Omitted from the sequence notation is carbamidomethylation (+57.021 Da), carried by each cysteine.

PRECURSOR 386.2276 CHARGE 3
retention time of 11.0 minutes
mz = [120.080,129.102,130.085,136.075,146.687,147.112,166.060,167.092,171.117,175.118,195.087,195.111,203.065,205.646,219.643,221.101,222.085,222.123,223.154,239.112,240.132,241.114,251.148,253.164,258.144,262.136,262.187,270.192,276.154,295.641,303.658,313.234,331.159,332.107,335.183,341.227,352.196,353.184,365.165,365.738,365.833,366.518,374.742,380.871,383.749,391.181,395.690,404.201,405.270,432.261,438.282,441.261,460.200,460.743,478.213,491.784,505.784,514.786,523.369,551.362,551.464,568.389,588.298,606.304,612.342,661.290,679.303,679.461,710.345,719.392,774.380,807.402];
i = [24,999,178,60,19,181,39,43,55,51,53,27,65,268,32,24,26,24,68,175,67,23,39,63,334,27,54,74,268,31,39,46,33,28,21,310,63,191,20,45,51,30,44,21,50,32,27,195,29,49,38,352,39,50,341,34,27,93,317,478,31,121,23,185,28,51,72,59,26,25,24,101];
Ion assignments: 129.102 = y1-H2O, 130.085 = y1-NH3, 147.112 = y1, 171.117 = b3²⁺, 203.065 = int. SD, 219.643 = b4²⁺, 253.164 = b2-NH3, 258.144 = y2-H2O, 270.192 = b2, 276.154 = y2, 303.658 = y5²⁺, 313.234 = a3, 331.159 = int. KSD, 332.107 = int. SDE, 341.227 = b3, 374.742 = b7-H2O²⁺, 383.749 = b7²⁺, 391.181 = y3, 432.261 = b8-H2O²⁺, 438.282 = b4, 441.261 = b8²⁺, 460.200 = y4-H2O, 478.213 = y4, 505.784 = b9²⁺, 523.369 = a5, 551.362 = b5, 588.298 = y5-H2O, 606.304 = y5, 679.461 = b6, 719.392 = y6
Putative peptide: LRAPLKSDEK
ID confidence: 99%
Elemental formula: C50H89N15O16 | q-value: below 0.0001 | Protein match: Ubiquitin carboxyl-terminal hydrolase 47 (CELE_T05H10.1, Q22240) | Location: 1063-1072

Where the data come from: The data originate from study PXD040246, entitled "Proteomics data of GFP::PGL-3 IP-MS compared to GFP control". Sample from Caenorhabditis elegans. Experimental condition: material: embryos; treatment: heat stress (26 °C); extract: GFP-Trap immunoprecipitation. Protease used: trypsin. Note that the data were acquired on Orbitrap Exploris 480 with HCD fragmentation.